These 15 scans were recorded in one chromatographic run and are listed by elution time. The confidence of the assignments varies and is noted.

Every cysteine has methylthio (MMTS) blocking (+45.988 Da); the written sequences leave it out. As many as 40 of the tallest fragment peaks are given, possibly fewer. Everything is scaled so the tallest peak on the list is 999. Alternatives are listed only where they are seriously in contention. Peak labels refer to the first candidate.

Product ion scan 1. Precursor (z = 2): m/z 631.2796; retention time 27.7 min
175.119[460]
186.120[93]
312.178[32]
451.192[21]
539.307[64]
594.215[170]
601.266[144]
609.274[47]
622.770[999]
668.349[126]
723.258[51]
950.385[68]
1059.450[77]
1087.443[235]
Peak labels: 175.119 y1 | 312.178 y2 | 539.307 y4 | 594.215 b5 | 622.770 p-NH3^2 | 668.349 y5 | 723.258 b6 | 950.385 b8 | 1059.450 a9 | 1087.443 b9
Assignment: NVNEDEVQHR with a sodium ion in place of a proton (+21.982 Da) (unlocalised)
Match confidence: possible
Not ruled out: -
Measured neutral mass: 1260.545 Da

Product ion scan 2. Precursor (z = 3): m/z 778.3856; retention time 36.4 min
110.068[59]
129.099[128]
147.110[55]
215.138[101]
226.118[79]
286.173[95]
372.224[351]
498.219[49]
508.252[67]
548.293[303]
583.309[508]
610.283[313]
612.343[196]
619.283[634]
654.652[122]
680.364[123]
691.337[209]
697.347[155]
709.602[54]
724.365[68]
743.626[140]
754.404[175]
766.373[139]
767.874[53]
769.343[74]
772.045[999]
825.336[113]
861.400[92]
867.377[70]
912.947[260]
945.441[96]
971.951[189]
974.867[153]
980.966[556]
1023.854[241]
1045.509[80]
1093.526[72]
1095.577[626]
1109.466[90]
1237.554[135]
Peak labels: 215.138 a2 | 226.118 PQ internal | 372.224 y3 | 508.252 b4 | 548.293 y11^2 | 610.283 b10-H2O^2 | 612.343 y12^2 | 619.283 b10^2 | 654.652 y18^3 | 754.404 y14^2 | 772.045 p-H2O^3 | 825.336 b7 | 861.400 b15^2 | 912.947 y17^2 | 945.441 b17^2 | 971.951 b18-H2O^2 | 980.966 b18^2 | 1045.509 y19^2 | 1093.526 b20^2 | 1095.577 y11 | 1109.466 b9 | 1237.554 b10
Assignment: EIQHSDDFHKPAQTSPAAPQK isolated at M+1
Match confidence: probable
Not ruled out: -
Chemical formula: C101H154N30O34 | Monoisotopic mass: 2331.1244 Da | Bonds covered: 10 of 20 | Protein match: MARVEL domain-containing protein (HPBE_LOCUS15435, A0A183G2C8) | Measured neutral mass: 2332.135 Da (M+1 peak)

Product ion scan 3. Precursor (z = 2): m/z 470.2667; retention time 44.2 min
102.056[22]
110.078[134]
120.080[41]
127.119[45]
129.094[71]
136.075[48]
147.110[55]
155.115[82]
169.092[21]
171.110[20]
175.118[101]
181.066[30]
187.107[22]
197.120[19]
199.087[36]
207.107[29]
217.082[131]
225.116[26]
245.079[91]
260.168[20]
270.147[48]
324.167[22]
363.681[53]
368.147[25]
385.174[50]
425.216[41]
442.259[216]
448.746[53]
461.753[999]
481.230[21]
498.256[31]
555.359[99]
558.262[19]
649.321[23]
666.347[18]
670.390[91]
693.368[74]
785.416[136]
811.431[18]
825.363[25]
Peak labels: 175.118 y1 | 270.147 b2 | 368.147 b3-NH3 | 385.174 b3 | 461.753 p-NH3^2 | 481.230 b4-NH3 | 498.256 b4 | 555.359 y5 | 649.321 b6-NH3 | 666.347 b6 | 670.390 y6 | 785.416 y7
Assignment: [Delta:H(2)C(2)]-KDDLPAVR
Match confidence: probable
Not ruled out: -
Monoisotopic mass: 938.5185 Da | Bonds covered: 6 of 7 | Protein match: protein disulfide-isomerase (HPBE_LOCUS6202, A0A183FHF8) | Measured neutral mass: 938.519 Da

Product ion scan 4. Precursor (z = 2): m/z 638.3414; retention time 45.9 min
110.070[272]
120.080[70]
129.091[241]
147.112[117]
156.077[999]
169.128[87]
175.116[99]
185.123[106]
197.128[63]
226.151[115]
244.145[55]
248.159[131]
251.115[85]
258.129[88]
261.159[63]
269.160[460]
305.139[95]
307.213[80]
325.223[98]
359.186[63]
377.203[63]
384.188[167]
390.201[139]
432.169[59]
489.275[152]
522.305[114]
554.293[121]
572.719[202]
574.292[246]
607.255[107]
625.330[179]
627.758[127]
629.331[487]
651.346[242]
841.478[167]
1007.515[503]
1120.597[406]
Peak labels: 110.070 imm(H) | 156.077 y1 | 197.128 PV internal | 269.160 y2 | 307.213 b3-H2O | 325.223 b3 | 384.188 y3 | 554.293 b5 | 574.292 y11^2 | 625.330 b6 | 629.331 p-H2O^2 | 651.346 y6 | 1007.515 b10 | 1120.597 b11
Assignment: KPVNDAPAVDLH
Match confidence: probable
Not ruled out: -
Chemical formula: C56H90N16O18 | Monoisotopic mass: 1274.6619 Da | Bonds covered: 7 of 11 | Measured neutral mass: 1274.668 Da

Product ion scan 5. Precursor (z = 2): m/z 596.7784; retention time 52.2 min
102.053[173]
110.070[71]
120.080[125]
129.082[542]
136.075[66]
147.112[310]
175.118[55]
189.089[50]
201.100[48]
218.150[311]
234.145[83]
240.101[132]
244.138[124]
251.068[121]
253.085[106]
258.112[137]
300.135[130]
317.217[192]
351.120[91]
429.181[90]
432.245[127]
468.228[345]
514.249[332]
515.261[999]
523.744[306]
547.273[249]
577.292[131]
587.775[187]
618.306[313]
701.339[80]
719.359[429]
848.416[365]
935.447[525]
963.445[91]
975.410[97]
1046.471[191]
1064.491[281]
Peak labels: 120.080 imm(F) | 147.112 y1 | 218.150 y2 | 240.101 b3-H2O | 258.112 b3 | 317.217 y3 | 432.245 y4 | 468.228 y9^2 | 523.744 y10-H2O^2 | 547.273 y5 | 587.775 p-H2O^2 | 618.306 y6 | 701.339 y7 | 848.416 y8 | 935.447 y9 | 975.410 b10 | 1046.471 y10-H2O | 1064.491 y10
Assignment: GAESFT[Dehydrated]ADDVAK
Match confidence: possible
Not ruled out: GAES[Dehydrated]FTADDVAK (unlikely)
The doubt is over which residue is modified.
Measured neutral mass: 1191.542 Da

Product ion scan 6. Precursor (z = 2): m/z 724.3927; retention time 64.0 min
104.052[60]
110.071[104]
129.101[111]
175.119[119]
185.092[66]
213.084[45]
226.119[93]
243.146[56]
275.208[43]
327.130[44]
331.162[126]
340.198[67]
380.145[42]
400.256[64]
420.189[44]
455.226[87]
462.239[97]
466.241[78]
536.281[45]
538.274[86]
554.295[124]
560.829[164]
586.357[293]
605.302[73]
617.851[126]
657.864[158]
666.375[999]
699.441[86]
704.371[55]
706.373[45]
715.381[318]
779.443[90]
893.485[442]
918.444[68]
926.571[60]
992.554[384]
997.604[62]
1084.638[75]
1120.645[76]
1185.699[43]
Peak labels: 175.119 y1 | 185.092 a2 | 213.084 b2 | 243.146 NK internal | 327.130 b3 | 340.198 PNK internal | 455.226 b4 | 466.241 y4 | 536.281 b5-H2O | 554.295 b5 | 560.829 y10^2 | 617.851 y11^2 | 657.864 y12-NH3^2 | 666.375 y12^2 | 715.381 p-NH3^2 | 779.443 y7 | 893.485 y8 | 992.554 y9 | 1120.645 y10
Assignment: DPNKVNLTVGAYR isolated at M+1
Match confidence: confident
Not ruled out: -
Chemical formula: C63H103N19O20 | Monoisotopic mass: 1445.7627 Da | Bonds covered: 8 of 12 | Protein match: Aspartate aminotransferase (HPBE_LOCUS6469, A0A183FI07) | Measured neutral mass: 1446.771 Da (M+1 peak)

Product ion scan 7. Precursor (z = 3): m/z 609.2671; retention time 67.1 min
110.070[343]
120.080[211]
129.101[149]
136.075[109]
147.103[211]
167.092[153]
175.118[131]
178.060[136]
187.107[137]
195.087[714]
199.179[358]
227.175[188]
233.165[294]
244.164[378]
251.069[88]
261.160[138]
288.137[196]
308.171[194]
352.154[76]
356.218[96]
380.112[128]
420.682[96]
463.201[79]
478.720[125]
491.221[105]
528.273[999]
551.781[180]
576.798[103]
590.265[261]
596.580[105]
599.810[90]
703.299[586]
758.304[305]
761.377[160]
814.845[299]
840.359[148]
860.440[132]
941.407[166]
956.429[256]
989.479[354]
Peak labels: 110.070 imm(H) | 136.075 imm(Y) | 167.092 a2 | 175.118 y1 | 195.087 b2 | 308.171 b3 | 352.154 y6^2 | 420.682 y7^2 | 491.221 y4 | 703.299 y6 | 758.304 y12^2 | 814.845 y13^2 | 840.359 y7 | 941.407 y8
Assignment: GHICYYVTHPDSNDR isolated at M+3
Match confidence: probable
Not ruled out: -
Chemical formula: C77H111N23O25S2 | Monoisotopic mass: 1821.7563 Da | Bonds covered: 7 of 14 | Measured neutral mass: 1824.779 Da (M+3 peak)

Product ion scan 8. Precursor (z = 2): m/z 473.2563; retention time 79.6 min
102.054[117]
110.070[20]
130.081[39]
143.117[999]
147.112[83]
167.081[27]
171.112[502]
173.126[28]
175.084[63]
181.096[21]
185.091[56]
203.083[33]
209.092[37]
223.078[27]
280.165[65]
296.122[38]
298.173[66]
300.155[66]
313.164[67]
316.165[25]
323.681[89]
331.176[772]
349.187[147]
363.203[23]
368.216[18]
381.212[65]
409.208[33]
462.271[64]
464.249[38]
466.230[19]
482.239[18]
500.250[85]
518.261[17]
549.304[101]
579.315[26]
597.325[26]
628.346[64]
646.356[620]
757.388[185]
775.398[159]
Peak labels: 102.054 imm(E) | 143.117 a2 | 147.112 y1 | 167.081 PS-H2O internal | 171.112 b2 | 185.091 PS internal | 300.155 b3 | 316.165 LW[Oxidation] internal | 323.681 y5^2 | 331.176 y2-H2O | 349.187 y2 | 462.271 y3 | 464.249 p-H2O^2 | 466.230 b5-H2O | 500.250 PSLW[Oxidation] internal | 549.304 y4 | 579.315 b6-H2O | 597.325 b6 | 628.346 y5-H2O | 646.356 y5 | 757.388 y6-H2O | 775.398 y6
Assignment: GLEPSLW[Oxidation]K
Match confidence: probable
Not ruled out: -
Chemical formula: C44H68N10O13 | Monoisotopic mass: 944.4967 Da | Bonds covered: 6 of 7 | Protein match: GLOBIN domain-containing protein (HPBE_LOCUS7986, A0A183FL83) | Measured neutral mass: 944.498 Da

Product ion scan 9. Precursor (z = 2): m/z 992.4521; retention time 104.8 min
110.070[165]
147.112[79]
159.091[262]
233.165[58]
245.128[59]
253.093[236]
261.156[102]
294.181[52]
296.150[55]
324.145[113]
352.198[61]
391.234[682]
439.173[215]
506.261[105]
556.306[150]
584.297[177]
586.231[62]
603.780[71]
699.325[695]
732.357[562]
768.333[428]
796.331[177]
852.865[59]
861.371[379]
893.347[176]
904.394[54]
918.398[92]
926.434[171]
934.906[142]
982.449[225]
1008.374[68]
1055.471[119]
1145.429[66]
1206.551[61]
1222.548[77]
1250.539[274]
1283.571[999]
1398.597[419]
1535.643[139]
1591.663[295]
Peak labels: 110.070 imm(H) | 147.112 y1 | 233.165 a2 | 245.128 PF internal | 261.156 b2 | 294.181 y2 | 391.234 y3 | 506.261 y4 | 732.357 y6 | 796.331 b13^2 | 852.865 y14-NH3^2 | 861.371 y14^2 | 918.398 b15^2 | 926.434 y8 | 934.906 y15^2 | 982.449 p-H2O^2 | 1055.471 y9 | 1250.539 b10 | 1591.663 b13
Assignment: LFMQEFMEGHPEDPFK isolated at M+2
Match confidence: confident
Not ruled out: -
Chemical formula: C91H128N20O26S2 | Monoisotopic mass: 1980.8750 Da | Bonds covered: 9 of 15 | Protein match: Aldo_ket_red domain-containing protein (HPBE_LOCUS16610, A0A3P8EHA3) | Measured neutral mass: 1982.890 Da (M+2 peak)

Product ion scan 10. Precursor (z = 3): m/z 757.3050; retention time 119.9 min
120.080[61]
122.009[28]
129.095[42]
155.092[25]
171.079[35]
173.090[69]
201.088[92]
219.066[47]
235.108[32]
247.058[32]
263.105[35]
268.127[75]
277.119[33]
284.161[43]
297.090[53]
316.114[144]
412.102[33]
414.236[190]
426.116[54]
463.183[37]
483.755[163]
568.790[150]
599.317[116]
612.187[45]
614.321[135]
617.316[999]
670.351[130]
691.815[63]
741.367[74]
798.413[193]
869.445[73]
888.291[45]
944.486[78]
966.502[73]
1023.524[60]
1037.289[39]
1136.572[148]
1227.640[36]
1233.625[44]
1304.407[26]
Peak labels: 120.080 imm(F) | 173.090 a2 | 201.088 b2 | 235.108 DF-CO internal | 247.058 CP internal | 263.105 DF internal | 277.119 FE internal | 284.161 y3-NH3 | 316.114 b3 | 412.102 DFC internal | 414.236 y4 | 426.116 CFE internal | 463.183 b4 | 483.755 y11^2 | 568.790 y13^2 | 599.317 y6 | 617.316 y14^2 | 670.351 y7 | 691.815 y15^2 | 798.413 y9 | 869.445 y10 | 888.291 b7 | 966.502 y11 | 1023.524 y12 | 1037.289 b8 | 1136.572 y13 | 1233.625 y14 | 1304.407 b11
Assignment: AEDFCFECPP[Oxidation]GPAGAAGQP[Oxidation]GPK
Match confidence: likely
Not ruled out: -
Measured neutral mass: 2268.893 Da

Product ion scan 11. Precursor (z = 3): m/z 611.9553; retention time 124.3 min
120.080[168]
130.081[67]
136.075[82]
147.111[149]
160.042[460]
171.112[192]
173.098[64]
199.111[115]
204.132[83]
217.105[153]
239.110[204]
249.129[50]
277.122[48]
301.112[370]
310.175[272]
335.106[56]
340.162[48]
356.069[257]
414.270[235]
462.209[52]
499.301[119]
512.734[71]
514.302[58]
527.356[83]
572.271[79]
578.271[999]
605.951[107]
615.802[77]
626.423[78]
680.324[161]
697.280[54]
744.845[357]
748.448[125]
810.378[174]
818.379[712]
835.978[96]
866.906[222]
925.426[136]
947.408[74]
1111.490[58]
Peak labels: 120.080 imm(F) | 136.075 imm(Y) | 147.111 y1 | 171.112 a2 | 301.112 GDQ internal | 310.175 y2 | 578.271 y15^3 | 605.951 p-H2O^3 | 680.324 y12^2 | 697.280 b6 | 744.845 y13^2 | 818.379 y14^2 | 866.906 y15^2 | 925.426 y8 | 1111.490 b10
Assignment: TPFEEALVDSIGDQYK + a sodium ion in place of a proton (+21.982 Da) (site open)
Match confidence: probable
Not ruled out: -
Measured neutral mass: 1832.844 Da

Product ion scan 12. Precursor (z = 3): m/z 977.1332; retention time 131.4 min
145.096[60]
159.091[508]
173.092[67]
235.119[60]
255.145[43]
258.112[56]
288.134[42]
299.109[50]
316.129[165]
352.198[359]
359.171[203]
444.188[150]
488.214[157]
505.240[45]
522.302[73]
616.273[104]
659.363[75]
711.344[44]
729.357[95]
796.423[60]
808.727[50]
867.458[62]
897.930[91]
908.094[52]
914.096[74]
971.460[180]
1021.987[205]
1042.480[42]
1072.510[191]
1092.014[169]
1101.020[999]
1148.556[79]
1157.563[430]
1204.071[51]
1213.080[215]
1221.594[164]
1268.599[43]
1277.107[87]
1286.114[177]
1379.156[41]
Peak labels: 145.096 a2 | 159.091 imm(W) | 173.092 b2 | 235.119 PH internal | 255.145 y2 | 288.134 WE-CO internal | 316.129 WE internal | 352.198 y3 | 359.171 b3 | 444.188 WEQ internal | 488.214 b4 | 522.302 y5 | 616.273 b5 | 659.363 y6 | 711.344 b6-H2O | 729.357 b6 | 796.423 y7 | 867.458 y8 | 897.930 y16^2 | 971.460 y17^2 | 1021.987 y18^2 | 1072.510 y19^2 | 1092.014 y20-H2O^2 | 1101.020 y20^2 | 1148.556 y21-H2O^2 | 1157.563 y21^2 | 1213.080 y22-NH3^2 | 1221.594 y22^2 | 1277.107 y23-H2O^2 | 1286.114 y23^2 | 1379.156 y24^2
Assignment: TAWEQLGTTFNDEAQQQ[Deamidated]LAHHGLPHV
Match confidence: unlikely
Not ruled out: TAWEQLGTTFNDEAQQ[Deamidated]QLAHHGLPHV (unlikely); TAWEQLGTTFNDEAQ[Deamidated]QQLAHHGLPHV (unlikely); TAWEQLGTTFN[Deamidated]DEAQQQLAHHGLPHV (unlikely)
The doubt is over which residue is modified.
Protein match: GLOBIN domain-containing protein (HPBE_LOCUS8958, A0A183FNA3) | Measured neutral mass: 2928.378 Da

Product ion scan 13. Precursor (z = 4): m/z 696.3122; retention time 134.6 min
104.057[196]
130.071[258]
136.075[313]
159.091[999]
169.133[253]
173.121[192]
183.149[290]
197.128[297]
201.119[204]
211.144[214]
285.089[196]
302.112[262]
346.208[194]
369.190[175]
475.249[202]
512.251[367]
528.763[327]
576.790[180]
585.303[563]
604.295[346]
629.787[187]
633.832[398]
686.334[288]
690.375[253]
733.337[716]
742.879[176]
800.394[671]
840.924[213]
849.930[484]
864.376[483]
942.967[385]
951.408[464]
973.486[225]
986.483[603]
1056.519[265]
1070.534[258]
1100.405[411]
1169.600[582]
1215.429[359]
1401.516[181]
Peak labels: 136.075 imm(Y) | 159.091 imm(W) | 169.133 a2 | 183.149 LP-CO internal | 197.128 b2 | 211.144 LP internal | 302.112 WD internal | 346.208 y3 | 475.249 y4 | 512.251 PIWD internal | 528.763 b9^2 | 576.790 b10-NH3^2 | 585.303 b10^2 | 604.295 y5 | 633.832 b11^2 | 690.375 b12^2 | 733.337 y6 | 840.924 b14^2 | 864.376 y7 | 951.408 y8 | 1056.519 b9 | 1100.405 y9 | 1169.600 b10 | 1215.429 y10 | 1401.516 y11
Assignment: VPPKPENMYLPIWDCSMEEEAQK isolated at M+2
Match confidence: probable
Not ruled out: -
Chemical formula: C122H186N28O38S4 | Monoisotopic mass: 2779.2366 Da | Bonds covered: 13 of 22 | Protein match: Venom allergen/ancylostoma secreted protein-like 9 (G4XWX8) | Measured neutral mass: 2781.220 Da (M+2 peak)

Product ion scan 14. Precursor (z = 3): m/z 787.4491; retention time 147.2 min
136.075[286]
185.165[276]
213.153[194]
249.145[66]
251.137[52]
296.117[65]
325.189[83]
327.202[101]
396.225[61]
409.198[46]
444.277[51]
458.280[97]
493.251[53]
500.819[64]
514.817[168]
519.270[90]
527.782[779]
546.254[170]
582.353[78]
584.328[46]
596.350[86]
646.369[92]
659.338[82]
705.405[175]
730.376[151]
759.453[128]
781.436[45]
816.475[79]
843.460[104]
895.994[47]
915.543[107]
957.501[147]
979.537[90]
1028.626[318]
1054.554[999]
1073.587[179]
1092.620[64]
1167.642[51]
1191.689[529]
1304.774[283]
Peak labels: 136.075 imm(Y) | 185.165 a2 | 325.189 IPN internal | 327.202 b3 | 396.225 PNLA internal | 409.198 y3 | 458.280 b8^2 | 493.251 NIQH internal | 514.817 b9^2 | 519.270 y9-NH3^2 | 527.782 y9^2 | 546.254 y4 | 584.328 y10^2 | 596.350 b10^2 | 646.369 PNLAIH internal | 659.338 y5 | 705.405 b6 | 730.376 y6 | 843.460 y7 | 895.994 y15^2 | 915.543 b8 | 957.501 y8 | 1028.626 b9 | 1054.554 y9 | 1073.587 y18^2 | 1167.642 y10 | 1191.689 b10 | 1304.774 b11
Assignment: LVNIQHPILYIPNLAIHLCK isolated at M+2
Match confidence: confident
Not ruled out: -
Chemical formula: C110H180N28O25S2 | Monoisotopic mass: 2357.3116 Da | Bonds covered: 14 of 19 | Protein match: Aspartyl aminopeptidase (HPBE_LOCUS21784, A0A3P8D9G3) | Measured neutral mass: 2359.325 Da (M+2 peak)

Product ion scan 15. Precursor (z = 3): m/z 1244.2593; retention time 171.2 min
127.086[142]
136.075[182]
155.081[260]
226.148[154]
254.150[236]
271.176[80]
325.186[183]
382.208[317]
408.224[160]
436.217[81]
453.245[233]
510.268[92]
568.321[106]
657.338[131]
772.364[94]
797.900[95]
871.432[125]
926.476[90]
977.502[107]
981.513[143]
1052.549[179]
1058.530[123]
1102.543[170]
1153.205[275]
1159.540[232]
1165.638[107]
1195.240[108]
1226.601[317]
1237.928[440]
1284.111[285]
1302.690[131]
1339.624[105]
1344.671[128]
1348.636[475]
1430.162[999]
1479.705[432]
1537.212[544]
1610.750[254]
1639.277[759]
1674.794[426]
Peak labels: 127.086 a2 | 136.075 imm(Y) | 155.081 b2 | 254.150 b3 | 325.186 PVQ internal | 382.208 b4 | 436.217 b5-NH3 | 453.245 b5 | 510.268 b6 | 568.321 y6 | 657.338 b7 | 772.364 b8 | 797.900 y15^2 | 871.432 b9 | 926.476 y18^2 | 981.513 y10 | 1052.549 y11 | 1058.530 y20^2 | 1165.638 y12 | 1237.928 p-NH3^3 | 1302.690 y13 | 1339.624 y25-NH3^2
Assignment: GPVQAGFDVYEDFTSYTSGIYEHLAGEQVGGHAVK isolated at M+2
Match confidence: probable
Not ruled out: -
Chemical formula: C168H242N42O55 | Monoisotopic mass: 3727.7431 Da | Bonds covered: 16 of 34 | Protein match: Pept_C1 domain-containing protein (HPBE_LOCUS12102, A0A183FV18) | Measured neutral mass: 3729.756 Da (M+2 peak)

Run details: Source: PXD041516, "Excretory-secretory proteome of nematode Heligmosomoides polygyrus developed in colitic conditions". The sample was prepared from Heligmosomoides polygyrus bakeri. Conditions of this sample: material: excretory-secretory products; time: L4 stage (6 days post infection). Proteins were cut into peptides with trypsin. Spectra were acquired on LTQ Orbitrap Elite.